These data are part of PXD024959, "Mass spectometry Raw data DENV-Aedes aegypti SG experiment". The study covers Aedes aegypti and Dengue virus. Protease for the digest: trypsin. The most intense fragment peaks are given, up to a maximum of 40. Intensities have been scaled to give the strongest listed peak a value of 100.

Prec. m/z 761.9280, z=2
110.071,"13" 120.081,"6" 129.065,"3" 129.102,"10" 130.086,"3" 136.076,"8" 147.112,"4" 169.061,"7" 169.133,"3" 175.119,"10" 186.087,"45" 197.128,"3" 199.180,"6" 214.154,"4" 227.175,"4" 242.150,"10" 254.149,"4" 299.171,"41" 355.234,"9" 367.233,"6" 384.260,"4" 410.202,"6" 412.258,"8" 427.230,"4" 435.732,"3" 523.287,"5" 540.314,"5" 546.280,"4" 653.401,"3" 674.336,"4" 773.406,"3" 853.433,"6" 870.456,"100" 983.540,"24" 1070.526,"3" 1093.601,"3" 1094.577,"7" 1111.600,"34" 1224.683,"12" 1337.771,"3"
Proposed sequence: GQLIQIPVQSFHR
Posterior probability: 0.99
PTMs: none; Molecular formula: C69H111N21O18; Error: -0.1 ppm; Bonds covered: 9 of 12; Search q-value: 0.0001; Neutral mass: 1521.841 Da; Residues whose order the peaks leave open: G1-Q2, S10-H12
Identified fragments:
- imm(H), 110.071
- imm(F), 120.081
- b2-NH3, 169.061
- int PV-CO, 169.133
- y1, 175.119
- b2, 186.087
- int PV, 197.128
- int LI-CO, 199.180
- int QL-CO, 214.154
- int LI, 227.175
- int QL, 242.150
- b3, 299.171
- int QLI, 355.234
- a4, 384.260
- b4, 412.258
- y7^2, 435.732
- b5-NH3, 523.287
- b5, 540.314
- y4, 546.280
- b6, 653.401
- y5, 674.336
- y6, 773.406
- y7-NH3, 853.433
- y7, 870.456
- y8, 983.540
- y9-NH3, 1094.577
- y9, 1111.600
- y10, 1224.683
- y11, 1337.771